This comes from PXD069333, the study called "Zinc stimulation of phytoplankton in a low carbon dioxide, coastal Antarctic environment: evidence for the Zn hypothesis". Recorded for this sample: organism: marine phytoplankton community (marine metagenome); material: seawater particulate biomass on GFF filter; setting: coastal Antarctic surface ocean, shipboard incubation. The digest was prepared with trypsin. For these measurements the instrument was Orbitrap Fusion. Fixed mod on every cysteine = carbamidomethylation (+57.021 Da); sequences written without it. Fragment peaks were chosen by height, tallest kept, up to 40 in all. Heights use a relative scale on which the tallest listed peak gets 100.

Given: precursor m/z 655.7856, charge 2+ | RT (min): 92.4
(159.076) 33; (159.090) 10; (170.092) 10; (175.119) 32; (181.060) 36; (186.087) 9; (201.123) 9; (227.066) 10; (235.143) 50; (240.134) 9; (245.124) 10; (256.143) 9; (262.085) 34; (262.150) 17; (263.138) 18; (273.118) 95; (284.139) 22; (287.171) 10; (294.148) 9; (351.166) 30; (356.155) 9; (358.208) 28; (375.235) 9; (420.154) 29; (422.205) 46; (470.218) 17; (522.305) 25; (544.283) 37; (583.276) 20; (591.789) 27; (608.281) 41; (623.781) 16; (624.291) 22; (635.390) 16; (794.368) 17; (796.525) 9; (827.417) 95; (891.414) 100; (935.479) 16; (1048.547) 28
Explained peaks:
294.148,y2
351.166,y3
422.205,y4
608.281,y5
794.368,y6
891.414,y7
159.076,b2
273.118,b3
420.154,b4
287.171,y3-CH4SO
358.208,y4-CH4SO
544.283,y5-CH4SO
827.417,y7-CH4SO
356.155,b4-CH4SO
245.124,a3
623.781,p-CH4SO^2
470.218,int. PWW
159.090,imm. W
Proposed peptide: SANM[+15.9949]PWWAGM[+15.9949]K, very high
Modifications: oxidation on M4 and oxidation on M10; Mass error: -1.3 ppm; Matched intensity: 59%; Bond coverage: 8 of 10; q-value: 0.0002; Residues the ladder does not order: S1-A2, M10-K11